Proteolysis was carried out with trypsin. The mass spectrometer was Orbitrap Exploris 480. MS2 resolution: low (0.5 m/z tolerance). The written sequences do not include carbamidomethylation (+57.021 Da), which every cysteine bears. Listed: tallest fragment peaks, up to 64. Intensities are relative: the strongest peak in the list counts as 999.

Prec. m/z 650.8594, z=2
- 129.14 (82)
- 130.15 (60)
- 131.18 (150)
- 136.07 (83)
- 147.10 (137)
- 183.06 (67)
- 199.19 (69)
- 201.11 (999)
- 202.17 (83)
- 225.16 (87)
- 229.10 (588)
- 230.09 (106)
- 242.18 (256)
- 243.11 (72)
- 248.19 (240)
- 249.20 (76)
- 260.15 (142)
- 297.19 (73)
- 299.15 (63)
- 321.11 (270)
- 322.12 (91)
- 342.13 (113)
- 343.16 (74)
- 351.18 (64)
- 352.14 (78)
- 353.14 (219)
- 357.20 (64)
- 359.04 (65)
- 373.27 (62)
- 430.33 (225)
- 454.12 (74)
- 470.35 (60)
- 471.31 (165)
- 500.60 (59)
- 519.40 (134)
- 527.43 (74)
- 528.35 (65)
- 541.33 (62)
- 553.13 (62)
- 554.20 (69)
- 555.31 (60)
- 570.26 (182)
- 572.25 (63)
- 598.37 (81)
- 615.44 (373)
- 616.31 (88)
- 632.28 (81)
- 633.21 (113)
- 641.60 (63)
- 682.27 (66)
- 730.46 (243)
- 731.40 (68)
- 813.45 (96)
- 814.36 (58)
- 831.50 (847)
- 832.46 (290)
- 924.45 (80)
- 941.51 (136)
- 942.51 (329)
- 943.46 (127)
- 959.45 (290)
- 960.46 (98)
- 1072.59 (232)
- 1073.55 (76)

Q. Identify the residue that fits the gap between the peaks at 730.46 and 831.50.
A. The separation is 101.04, consistent with threonine (T) at residue mass 101.05.

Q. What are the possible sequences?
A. DILQTDGQGLLK (very high)

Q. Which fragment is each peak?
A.
y1+ +K 147.10
y2+ +L 260.15
y3+ +L 373.27
y4+ +G 430.33
y6+ +GQ 615.44
y7+ +D 730.46
y8+ +T 831.50
y9+ +Q 959.45
y10+ +L 1072.59
b2+ +DI 229.10
b3+ +L 342.13
b4+ +Q 470.35
y1-H2O+ 129.14
y2-H2O+ 242.18
y5-NH3+ 541.33
y6-NH3+ 598.37
y8-H2O+ 813.45
y9-H2O+ 941.51
y9-NH3+ 942.51
y9-H2O++ 471.31
b5-NH3+ 554.20
a2+ 201.11
y6+ iso1 616.31
y7+ iso1 731.40
y8+ iso1 832.46
y9-NH3+ iso1 943.46
y9+ iso1 960.46
y10+ iso1 1073.55

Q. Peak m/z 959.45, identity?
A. The peak at m/z 959.45 is y9+: the last 9 residues (QTDGQGLLK), charge 1+.

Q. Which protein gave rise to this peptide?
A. Linoleate 9S-lipoxygenase B (LOX1.2, P38416), residues 335 to 346 (shared; other genes: 2).

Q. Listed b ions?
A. b2, b3 and b4.